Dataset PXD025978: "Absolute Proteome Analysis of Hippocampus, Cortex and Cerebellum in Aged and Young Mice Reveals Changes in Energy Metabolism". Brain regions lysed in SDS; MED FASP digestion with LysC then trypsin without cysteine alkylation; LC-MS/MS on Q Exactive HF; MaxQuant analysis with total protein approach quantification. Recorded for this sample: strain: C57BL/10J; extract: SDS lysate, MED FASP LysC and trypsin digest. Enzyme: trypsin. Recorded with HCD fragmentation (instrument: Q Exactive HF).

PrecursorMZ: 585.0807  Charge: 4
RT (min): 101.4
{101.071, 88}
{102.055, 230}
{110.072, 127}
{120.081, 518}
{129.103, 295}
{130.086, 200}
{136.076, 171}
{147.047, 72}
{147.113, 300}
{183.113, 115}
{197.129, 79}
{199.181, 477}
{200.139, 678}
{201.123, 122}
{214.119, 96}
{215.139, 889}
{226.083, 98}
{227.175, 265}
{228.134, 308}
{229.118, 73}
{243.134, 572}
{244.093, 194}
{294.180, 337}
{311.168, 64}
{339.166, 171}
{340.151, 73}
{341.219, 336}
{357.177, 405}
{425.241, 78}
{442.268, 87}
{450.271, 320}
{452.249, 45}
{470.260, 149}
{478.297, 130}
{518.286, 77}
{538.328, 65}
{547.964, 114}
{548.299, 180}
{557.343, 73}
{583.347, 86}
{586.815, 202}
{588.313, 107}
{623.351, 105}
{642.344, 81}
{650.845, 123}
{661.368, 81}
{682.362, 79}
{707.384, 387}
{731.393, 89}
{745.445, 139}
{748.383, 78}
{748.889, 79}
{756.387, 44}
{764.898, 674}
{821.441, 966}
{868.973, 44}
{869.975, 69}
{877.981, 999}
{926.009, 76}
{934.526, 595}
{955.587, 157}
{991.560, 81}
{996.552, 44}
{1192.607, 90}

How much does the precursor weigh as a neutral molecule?
2336.294 Da, the result of (m/z minus 1.00728) times 4.

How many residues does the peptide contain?
20 residues.

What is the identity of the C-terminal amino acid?
Lysine (K).

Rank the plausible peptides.
* LENLLLLDLQHNRLSDGVFK (confidence 0.99)

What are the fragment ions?
y1	147.11
y2	294.18
y3^2+	197.13
y4	450.27
y9^2+	518.29
y10^2+	586.82
y11^2+	650.85
y12^2+	707.38
y13^2+	764.90
y14^2+	821.44
y14^3+	547.96
y15^2+	877.98
y16^2+	934.53
y16^3+	623.35
b2	243.13
b3	357.18
b4	470.26
b5	583.35
y1-H2O	129.10
y1-NH3	130.09
y7-NH3	748.38
y13-NH3^2+	756.39
y15-H2O^2+	868.97
y16-NH3^2+	926.01
b3-H2O	339.17
b3-NH3	340.15
b4-H2O	452.25
a2	215.14
a4	442.27
internal-LS-H2O	183.11
internal-LL-CO	199.18
internal-NL-CO	200.14
internal-LS	201.12
internal-EN-H2O	226.08
internal-LL	227.18
internal-NL	228.13
internal-LD	229.12
internal-EN	244.09
internal-NLL	341.22
imm(Q)	101.07
imm(E)	102.06
imm(H)	110.07
imm(F)	120.08
y14^3+ isotope	548.30

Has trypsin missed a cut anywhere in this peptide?
1 (after R13).

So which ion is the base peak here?
Peak m/z 877.981 -> y15^2+: the last 15 residues (LLDLQHNRLSDGVFK), charge 2+.